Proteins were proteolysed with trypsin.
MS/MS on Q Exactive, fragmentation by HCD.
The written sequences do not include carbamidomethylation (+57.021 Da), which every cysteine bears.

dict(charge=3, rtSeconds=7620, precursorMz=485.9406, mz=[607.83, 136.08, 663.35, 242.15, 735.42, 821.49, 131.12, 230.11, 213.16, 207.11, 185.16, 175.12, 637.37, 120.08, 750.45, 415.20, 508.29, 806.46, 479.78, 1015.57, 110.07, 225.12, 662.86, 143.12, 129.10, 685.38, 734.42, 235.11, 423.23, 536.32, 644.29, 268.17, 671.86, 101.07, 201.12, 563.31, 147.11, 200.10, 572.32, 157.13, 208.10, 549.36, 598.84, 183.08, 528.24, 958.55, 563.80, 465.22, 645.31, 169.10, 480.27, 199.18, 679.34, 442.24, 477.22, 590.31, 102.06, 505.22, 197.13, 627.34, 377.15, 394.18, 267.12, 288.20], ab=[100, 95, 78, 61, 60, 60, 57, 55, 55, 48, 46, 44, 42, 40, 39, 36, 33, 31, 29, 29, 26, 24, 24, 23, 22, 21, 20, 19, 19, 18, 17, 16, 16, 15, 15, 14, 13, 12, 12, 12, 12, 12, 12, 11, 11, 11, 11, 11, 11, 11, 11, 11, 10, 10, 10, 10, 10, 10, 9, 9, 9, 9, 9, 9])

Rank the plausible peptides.
LQAQGHALTLFTR
Chance of being right: 0.99

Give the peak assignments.
607.83 [y11++] | 663.35 [y12-NH3++] | 242.15 [b2+] | 821.49 [y7+] | 175.12 [y1+] | 637.37 [y5+] | 120.08 [immonium F] | 750.45 [y6+] | 508.29 [y9++] | 479.78 [y8++] | 1015.57 [y9+] | 110.07 [immonium H] | 225.12 [b2-NH3+] | 662.86 [y12-H2O++] | 423.23 [y3+] | 536.32 [y4+] | 671.86 [y12++] | 101.07 [immonium Q] | 563.31 [y10-H2O++] | 200.10 [int QA] | 572.32 [y10++] | 598.84 [y11-H2O++] | 958.55 [y8+] | 563.80 [y10-NH3++] | 394.18 [int AQGH]

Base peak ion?
At m/z 607.83 the ion is y11++, which denotes the last 11 residues (AQGHALTLFTR), charge 2+.

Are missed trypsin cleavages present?
No missed sites.

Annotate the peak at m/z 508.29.
The ion observed at m/z 508.29 is y9++. It represents the last 9 residues (GHALTLFTR), charge 2+.